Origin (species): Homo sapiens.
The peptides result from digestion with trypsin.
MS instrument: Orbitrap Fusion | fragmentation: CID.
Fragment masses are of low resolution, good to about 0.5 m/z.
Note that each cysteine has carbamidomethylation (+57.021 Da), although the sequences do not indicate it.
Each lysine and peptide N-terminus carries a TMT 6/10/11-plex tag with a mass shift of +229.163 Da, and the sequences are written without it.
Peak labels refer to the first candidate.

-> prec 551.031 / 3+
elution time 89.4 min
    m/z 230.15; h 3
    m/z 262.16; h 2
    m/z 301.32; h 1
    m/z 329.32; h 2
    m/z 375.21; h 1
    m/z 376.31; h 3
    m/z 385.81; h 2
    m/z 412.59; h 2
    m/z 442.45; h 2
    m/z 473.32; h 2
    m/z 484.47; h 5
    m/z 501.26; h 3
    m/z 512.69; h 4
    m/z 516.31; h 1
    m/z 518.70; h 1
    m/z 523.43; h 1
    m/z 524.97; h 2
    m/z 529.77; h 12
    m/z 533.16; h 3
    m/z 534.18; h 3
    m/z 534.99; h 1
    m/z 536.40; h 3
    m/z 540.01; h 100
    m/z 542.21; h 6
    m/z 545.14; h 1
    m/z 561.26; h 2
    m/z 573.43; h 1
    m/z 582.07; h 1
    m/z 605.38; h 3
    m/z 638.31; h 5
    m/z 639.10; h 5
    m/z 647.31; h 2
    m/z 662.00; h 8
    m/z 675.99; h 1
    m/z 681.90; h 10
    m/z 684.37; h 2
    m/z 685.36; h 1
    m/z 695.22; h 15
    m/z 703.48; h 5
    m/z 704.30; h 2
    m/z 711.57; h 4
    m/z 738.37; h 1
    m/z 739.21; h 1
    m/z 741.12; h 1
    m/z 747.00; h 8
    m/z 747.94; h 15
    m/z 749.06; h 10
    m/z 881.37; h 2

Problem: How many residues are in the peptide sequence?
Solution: 8 residues in total.

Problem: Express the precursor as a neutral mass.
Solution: The neutral mass is 1650.071 Da, from (m/z − 1.00728) × 3.

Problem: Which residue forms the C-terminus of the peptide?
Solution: The residue is lysine (K).

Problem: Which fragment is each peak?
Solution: y1 (376.31) | b2 (442.45) | y4++ (484.47) | y5-H2O++ (540.01) | y6++ (605.38) | b7++ (638.31) | y7++ (662.00)

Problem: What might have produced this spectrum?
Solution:
- VLIEAYKK: 0.85
- another sequence or form: 0.15

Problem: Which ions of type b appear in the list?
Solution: b2 and b7.

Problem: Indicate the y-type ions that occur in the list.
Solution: y1, y4, y6 and y7.